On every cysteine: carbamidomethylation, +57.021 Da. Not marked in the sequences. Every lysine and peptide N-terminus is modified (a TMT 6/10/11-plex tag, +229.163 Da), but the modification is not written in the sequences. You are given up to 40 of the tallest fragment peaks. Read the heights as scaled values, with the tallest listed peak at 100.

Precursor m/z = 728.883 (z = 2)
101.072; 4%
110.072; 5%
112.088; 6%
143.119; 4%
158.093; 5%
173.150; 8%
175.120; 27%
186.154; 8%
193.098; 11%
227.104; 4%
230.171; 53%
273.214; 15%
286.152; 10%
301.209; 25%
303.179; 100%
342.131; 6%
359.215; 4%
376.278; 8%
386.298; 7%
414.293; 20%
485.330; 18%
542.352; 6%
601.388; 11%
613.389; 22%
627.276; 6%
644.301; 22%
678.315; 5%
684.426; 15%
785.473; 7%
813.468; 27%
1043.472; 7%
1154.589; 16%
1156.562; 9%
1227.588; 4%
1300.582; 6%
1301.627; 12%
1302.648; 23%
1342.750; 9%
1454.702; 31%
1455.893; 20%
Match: ALAQAEPEDQR, 99%
Mods: only the fixed ones
Formula: C58[13C]4H102N17[15N]O22
Bond coverage: 8 of 10
Neutral mass: 1455.751 Da
Order not fixed by the main ion series: P7-D9
Fragment annotation: imm(Q) = 101.072, imm(R-17) = 112.088, y1-17 = 158.093, y1 = 175.120, internal EP = 227.104, cleaved tag = 230.171, a1 = 273.214, y2-17 = 286.152, b1 = 301.209, y2 = 303.179, internal PED = 342.131, a2 = 386.298, b2 = 414.293, b3 = 485.330, b4 = 613.389, y5-17 = 627.276, y5 = 644.301, b5 = 684.426, a6 = 785.473, b6 = 813.468, y9 = 1043.472, b9 = 1154.589, y10 = 1156.562

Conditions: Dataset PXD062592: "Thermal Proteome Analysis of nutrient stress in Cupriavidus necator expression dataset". Material from Cupriavidus necator H16 was analysed. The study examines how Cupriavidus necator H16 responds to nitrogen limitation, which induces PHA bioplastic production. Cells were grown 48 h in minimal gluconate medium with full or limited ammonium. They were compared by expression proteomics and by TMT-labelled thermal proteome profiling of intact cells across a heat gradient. Sample details: strain: H16; material: cells. Proteins were subjected to digestion with trypsin. The spectra were recorded on Q Exactive. Peaks come from MaxQuant's processed lists, in which most multiply charged fragments are given as 1+.